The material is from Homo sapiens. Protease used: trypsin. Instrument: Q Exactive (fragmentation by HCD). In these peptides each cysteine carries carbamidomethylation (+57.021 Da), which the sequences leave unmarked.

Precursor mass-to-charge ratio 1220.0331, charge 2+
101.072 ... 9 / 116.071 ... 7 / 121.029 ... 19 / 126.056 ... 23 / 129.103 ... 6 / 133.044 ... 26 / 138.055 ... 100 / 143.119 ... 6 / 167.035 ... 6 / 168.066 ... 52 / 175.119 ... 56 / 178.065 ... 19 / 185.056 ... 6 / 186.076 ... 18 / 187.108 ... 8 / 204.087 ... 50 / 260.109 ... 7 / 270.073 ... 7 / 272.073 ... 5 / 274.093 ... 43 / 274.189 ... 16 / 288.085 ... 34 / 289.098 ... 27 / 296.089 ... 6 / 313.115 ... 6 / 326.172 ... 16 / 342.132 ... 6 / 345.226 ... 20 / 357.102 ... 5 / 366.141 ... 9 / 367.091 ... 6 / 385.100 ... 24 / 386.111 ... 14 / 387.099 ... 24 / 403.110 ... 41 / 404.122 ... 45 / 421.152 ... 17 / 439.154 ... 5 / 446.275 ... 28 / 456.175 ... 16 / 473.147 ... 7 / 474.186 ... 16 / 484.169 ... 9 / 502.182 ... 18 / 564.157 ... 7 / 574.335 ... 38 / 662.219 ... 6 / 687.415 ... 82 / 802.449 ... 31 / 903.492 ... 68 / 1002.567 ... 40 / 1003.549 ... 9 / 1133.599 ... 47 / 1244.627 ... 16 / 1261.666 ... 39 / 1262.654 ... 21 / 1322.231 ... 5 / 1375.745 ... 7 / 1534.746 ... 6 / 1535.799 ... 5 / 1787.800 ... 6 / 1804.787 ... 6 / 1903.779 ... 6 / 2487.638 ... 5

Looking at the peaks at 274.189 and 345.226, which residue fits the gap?
A residue mass of 71.037, that of alanine (A), matches the observed gap of 71.037.

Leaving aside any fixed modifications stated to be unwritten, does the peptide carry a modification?
Yes, the following: deamidation on N2.

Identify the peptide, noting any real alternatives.
DN[Deamidated]GDVCQDCIQMVTDIQTAVR
Conf.: very likely

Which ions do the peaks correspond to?
101.07: imm Q, 133.04: imm C(cam), 175.12: y1, 260.11: int. VC, 270.07: b3-H2O, 274.19: y2, 288.09: b3, 289.10: int. CQ, 345.23: y3, 385.10: b4-H2O, 403.11: b4, 446.28: y4, 474.19: a5, 484.17: b5-H2O, 502.18: b5, 564.16: int. CQDC, 574.34: y5, 662.22: b6, 687.42: y6, 802.45: y7, 903.49: y8, 1002.57: y9, 1133.60: y10, 1244.63: y11-NH3, 1261.67: y11

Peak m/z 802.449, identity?
m/z 802.449 is y7: the last 7 residues (DIQTAVR), charge 1+.

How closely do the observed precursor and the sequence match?
The calculated m/z comes out at 1220.0329, for an error of +0.2 ppm.

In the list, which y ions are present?
y1, y2, y3, y4, y5, y6, y7, y8, y9, y10 and y11.

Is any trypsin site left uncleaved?
Missed sites: 0.